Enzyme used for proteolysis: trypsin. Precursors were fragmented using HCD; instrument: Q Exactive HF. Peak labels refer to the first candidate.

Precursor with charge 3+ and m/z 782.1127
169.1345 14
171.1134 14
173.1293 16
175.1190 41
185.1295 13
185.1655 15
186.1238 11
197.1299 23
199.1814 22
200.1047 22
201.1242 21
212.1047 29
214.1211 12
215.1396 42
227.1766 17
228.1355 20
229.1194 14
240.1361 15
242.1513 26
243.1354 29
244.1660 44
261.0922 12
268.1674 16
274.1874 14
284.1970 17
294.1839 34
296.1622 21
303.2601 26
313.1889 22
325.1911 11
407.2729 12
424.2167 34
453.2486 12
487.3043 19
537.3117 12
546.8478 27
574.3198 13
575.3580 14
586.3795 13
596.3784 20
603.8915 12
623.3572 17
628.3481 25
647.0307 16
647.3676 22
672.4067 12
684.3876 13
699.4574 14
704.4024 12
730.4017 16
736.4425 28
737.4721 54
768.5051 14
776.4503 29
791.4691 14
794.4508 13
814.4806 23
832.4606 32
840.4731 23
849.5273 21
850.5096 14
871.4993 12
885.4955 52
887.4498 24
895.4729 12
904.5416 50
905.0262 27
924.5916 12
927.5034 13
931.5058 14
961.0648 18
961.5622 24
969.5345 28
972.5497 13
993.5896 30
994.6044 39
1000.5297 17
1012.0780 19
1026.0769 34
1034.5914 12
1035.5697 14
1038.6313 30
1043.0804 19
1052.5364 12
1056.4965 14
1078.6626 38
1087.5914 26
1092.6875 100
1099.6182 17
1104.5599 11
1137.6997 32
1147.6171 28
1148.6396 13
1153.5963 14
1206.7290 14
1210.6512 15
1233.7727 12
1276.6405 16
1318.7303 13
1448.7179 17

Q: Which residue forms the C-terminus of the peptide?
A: It is lysine (K).

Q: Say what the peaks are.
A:
294.1839  y2
407.2729  y3
575.3580  y5
1078.6626  y9
596.3784  y10++
840.4731  y14++
961.0648  y16++
296.1622  b3
424.2167  b4
537.3117  b5
794.4508  b7
1153.5963  b10
885.4955  b15++
969.5345  b17++
1026.0769  b18++
1099.6182  b19++
730.4017  b13-NH3++
197.1299  a2
268.1674  a3
776.4503  precursor-NH3+++
313.1889  internal-LAQ
961.5622  y16++ M+1

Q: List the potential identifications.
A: [Gln->pyro-Glu]-QLAQIKEMVELPLRHPALFK, 0.99
Looks chimeric with: LLGKVTIAQGGVLPNIQAVLLPK (3+, m/z 781.49): b2 227.1766, y2 244.1660, b3 284.1970, y7 768.5051, b9 924.5916, b11 1038.6313, y10 1092.6875, b12 1137.6997